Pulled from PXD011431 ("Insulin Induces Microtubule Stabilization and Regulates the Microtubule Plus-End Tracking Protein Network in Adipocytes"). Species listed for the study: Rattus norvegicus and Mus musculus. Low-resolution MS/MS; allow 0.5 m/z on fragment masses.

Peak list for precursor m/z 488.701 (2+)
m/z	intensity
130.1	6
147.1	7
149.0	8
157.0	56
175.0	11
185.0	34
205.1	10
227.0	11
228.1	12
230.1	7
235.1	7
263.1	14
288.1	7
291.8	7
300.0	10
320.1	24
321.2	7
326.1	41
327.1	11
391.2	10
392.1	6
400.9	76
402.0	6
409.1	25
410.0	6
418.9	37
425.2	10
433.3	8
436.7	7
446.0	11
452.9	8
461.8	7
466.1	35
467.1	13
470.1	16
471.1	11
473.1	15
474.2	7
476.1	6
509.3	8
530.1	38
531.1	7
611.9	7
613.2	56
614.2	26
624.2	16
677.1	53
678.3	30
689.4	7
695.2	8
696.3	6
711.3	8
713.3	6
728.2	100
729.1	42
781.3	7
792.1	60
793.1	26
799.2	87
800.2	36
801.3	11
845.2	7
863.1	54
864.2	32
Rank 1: IADFGMS(ph)R, probability 99%
Monoisotopic mass: 975.3885 Da
Cleavages seen: 6 of 7
Stretches of unproven order: M6-S7
Fragment matches:
ion	m/z
y1	175.0
y3	473.1
y4	530.1
y5	677.1
y6	792.1
y7	863.1
b2	185.0
b3	300.0
y7-H2O	845.2
a2 or y1-H2O	157.0
y4+i	531.1
y5+i	678.3
y6+i	793.1
y7+i	864.2